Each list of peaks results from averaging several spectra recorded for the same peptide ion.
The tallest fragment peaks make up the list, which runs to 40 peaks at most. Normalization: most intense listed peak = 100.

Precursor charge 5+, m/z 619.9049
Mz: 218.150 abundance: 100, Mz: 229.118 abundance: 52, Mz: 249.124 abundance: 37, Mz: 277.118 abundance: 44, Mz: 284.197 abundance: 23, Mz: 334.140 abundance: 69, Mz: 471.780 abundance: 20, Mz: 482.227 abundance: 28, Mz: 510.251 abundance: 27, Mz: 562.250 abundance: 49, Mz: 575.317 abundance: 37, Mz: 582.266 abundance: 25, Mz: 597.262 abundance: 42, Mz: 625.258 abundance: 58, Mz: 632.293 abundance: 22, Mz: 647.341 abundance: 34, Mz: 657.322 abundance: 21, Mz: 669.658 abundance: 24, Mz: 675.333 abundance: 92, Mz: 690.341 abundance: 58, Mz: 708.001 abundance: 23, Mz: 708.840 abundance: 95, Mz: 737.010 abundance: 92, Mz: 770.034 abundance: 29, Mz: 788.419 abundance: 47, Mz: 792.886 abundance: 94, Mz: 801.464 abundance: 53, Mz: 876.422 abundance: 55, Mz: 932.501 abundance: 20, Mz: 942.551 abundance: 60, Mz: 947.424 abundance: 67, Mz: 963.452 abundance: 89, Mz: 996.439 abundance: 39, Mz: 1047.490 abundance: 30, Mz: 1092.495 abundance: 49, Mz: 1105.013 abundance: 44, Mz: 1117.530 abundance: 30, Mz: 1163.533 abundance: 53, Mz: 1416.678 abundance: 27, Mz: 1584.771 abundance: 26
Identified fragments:
y2 +AK 218.150
y5 +NKD 575.317
y6 +D 690.341
y7 +W 876.422
y8 +S 963.452
y8 2+ 482.227
y9 +E 1092.495
y10 +A 1163.533
y10 2+ 582.266
y13 +PGV 1416.678
y13 2+ 708.840
y15 +PA 1584.771
y15 2+ 792.886
y19 3+ 669.658
y20 3+ +D 708.001
y21 2+ +S 1105.013
y21 3+ 737.010
y22 3+ +V 770.034
b2 +DL 229.118
b5 +FEG 562.250
b6 +L 675.333
b7 +L 788.419
b6-H2O 657.322
a6 647.341
int(FE-CO) 249.124
int(FE) 277.118
int(GLL) 284.197
int(FEG) 334.140
Peptide: DLFEGLLVSDLDGHPAPGVAESWDNKDAK (0.99)
Modifications: none
Formula: C137H207N35O47
Backbone bonds with an ion: 16 of 28
Protein match: Periplasmic oligopeptide-binding protein OppA (oppA, P23843)
Protein positions: 68-96
Order taken from the database: D1-L2, F3-G5, L11-H14, P15-A16, P17-V19, N25-D27, A28-K29

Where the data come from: Organism of origin: Escherichia coli. The spectra were recorded with HCD fragmentation.